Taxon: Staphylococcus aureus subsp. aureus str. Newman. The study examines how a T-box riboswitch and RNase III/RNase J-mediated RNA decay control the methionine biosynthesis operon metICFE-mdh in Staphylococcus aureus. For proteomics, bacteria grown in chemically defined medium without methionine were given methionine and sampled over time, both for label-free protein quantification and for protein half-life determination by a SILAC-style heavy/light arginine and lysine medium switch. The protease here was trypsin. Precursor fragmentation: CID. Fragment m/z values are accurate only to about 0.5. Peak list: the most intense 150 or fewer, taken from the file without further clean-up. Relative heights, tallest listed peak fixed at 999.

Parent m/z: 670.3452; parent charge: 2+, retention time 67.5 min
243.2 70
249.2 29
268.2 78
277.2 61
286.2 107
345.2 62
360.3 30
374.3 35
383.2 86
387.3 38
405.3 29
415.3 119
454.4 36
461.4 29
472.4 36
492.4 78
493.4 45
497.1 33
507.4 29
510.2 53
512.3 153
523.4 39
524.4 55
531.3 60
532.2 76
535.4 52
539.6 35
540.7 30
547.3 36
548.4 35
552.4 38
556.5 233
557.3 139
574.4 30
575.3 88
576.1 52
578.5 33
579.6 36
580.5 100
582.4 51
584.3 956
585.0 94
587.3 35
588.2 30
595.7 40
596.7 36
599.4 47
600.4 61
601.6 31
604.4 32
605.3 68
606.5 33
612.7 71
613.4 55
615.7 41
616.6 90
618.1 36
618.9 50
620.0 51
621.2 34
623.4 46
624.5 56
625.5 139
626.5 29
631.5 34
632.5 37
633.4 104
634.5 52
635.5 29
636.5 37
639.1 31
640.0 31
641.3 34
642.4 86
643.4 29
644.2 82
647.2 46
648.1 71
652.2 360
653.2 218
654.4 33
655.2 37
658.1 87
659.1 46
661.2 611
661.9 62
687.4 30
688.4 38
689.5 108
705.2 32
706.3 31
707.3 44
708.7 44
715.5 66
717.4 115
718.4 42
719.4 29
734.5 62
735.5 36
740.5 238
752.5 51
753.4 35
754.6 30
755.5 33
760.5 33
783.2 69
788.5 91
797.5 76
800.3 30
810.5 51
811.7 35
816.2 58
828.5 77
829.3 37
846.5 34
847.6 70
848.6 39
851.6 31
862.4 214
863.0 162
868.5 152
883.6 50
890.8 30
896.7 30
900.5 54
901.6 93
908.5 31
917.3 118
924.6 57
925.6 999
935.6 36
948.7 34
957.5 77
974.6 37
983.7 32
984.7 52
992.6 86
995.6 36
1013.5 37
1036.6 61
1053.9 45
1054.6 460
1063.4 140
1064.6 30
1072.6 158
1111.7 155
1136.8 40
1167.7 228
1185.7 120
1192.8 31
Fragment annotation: 383.2 [y3 +DIK(+8.01)], 512.3 [y4 +E], 625.5 [y5 +I], 740.5 [y6 +D], 868.5 [y7 +Q], 925.6 [y8 +G], 1054.6 [y9 +E], 584.3 [y10 2+ +L], 286.2 [b3 +TAL], 415.3 [b4 +E], 472.4 [b5 +G], 600.4 [b6 +Q], 715.5 [b7 +D], 828.5 [b8 +I], 957.5 [b9 +E], 1072.6 [b10 +D], 1185.7 [b11 +I], 1036.6 [y9-H2O], 582.4 [b6-H2O], 810.5 [b8-H2O], 387.3 [a4], 1167.7 [y10 or b11-H2O], 661.2 [precursor-H2O 2+], 626.5 [y5 isotope], 829.3 [b8 isotope]
Proposed peptides:
1. TALEGQDIEDIK(+8.01) (99%)
PTMs: a heavy SILAC label on K12; Chemical formula: C50[13C]6H94N12[15N]2O23; Precursor mass error: +0.0 ppm; Explained intensity: 41%; Bonds covered: 10 of 11; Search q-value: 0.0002; Measured neutral mass: 1338.676 Da